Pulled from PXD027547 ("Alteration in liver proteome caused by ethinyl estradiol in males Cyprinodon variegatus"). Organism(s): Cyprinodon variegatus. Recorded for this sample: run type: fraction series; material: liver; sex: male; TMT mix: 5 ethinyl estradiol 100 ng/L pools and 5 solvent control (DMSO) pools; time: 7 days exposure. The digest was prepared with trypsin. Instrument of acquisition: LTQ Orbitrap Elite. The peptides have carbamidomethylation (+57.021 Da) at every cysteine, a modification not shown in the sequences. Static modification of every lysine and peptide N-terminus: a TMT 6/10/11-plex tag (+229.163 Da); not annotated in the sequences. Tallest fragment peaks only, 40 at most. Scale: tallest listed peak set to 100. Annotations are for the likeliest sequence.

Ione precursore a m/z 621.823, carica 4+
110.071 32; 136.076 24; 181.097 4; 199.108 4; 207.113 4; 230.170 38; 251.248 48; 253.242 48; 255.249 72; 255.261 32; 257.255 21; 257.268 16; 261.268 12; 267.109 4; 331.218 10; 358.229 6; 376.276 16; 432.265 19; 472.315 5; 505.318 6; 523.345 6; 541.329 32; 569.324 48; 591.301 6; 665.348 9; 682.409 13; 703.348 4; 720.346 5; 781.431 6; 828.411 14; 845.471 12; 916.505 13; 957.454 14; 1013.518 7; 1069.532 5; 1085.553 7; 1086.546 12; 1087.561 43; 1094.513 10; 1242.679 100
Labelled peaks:
immonium H 110.07
immonium Y 136.08
cleaved tag 230.17
b1 331.22
y1 376.28
b2 432.27
y2 505.32
a3 541.33
b3 569.32
y3 665.35
b4 682.41
y9²⁺ 703.35
y4 828.41
b5 845.47
b6 916.51
y5 957.45
y6 1094.51
Best candidate: TTHIYAYPTLHEYCEK (secure)
Calculated monoisotopic mass: 2483.2561 Da | Matched intensity: 40% | Observed mass: 2483.263 Da | Residues whose order the peaks leave open: P8-L10